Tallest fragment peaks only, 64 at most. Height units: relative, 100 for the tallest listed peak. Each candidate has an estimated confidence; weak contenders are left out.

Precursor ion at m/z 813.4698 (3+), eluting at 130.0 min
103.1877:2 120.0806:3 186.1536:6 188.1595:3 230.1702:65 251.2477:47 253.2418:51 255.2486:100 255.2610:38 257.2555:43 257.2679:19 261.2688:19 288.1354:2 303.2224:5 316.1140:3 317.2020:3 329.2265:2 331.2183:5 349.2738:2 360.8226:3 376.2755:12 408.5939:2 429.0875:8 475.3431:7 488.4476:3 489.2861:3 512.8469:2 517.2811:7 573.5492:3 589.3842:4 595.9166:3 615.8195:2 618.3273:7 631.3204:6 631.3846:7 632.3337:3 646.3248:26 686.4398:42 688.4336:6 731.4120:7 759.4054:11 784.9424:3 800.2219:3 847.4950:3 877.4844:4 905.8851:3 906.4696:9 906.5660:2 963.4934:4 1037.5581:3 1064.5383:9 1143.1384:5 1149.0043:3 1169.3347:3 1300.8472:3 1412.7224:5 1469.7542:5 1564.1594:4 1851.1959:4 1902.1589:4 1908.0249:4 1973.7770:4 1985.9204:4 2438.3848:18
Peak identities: imm F at 120.08 | cleaved tag at 230.17 | a1 at 303.22 | GEE internal at 316.11 | b1 at 331.22 | y1 at 376.28 | y2 at 475.34 | a3 at 489.29 | b3 at 517.28 | y3 at 589.38 | a4 at 618.33 | y7^2 at 631.38 | b4 at 646.32 | y4 at 686.44 | a5 at 731.41 | b5 at 759.41 | b6 at 906.47 | b7 at 963.49 | b8 at 1064.54 | precursor at 2438.38
Call: (+229.16)-TGEEIFGTLSMK(+229.16)PNVK(+229.16) (confident, 99%)
PTMs: a TMT 6/10/11-plex tag on the N-terminus, a TMT 6/10/11-plex tag on K12 and a TMT 6/10/11-plex tag on K16
Chemical formula: C101[13C]12H187N22[15N]3O31S
Monoisotopic mass: 2437.3859 Da
Error: +0.7 ppm
Explained intensity: 36%
Cleavages seen: 12 of 15
Organism: Cyprinodon variegatus

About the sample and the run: The sample analysed here came from Cyprinodon variegatus. The sample: run type: fraction series; material: liver; sex: male; TMT mix: 5 ethinyl estradiol 100 ng/L pools and 5 solvent control (DMSO) pools; time: 7 days exposure. The peptides come from proteins digested with trypsin. The measurements were made on LTQ Orbitrap Elite.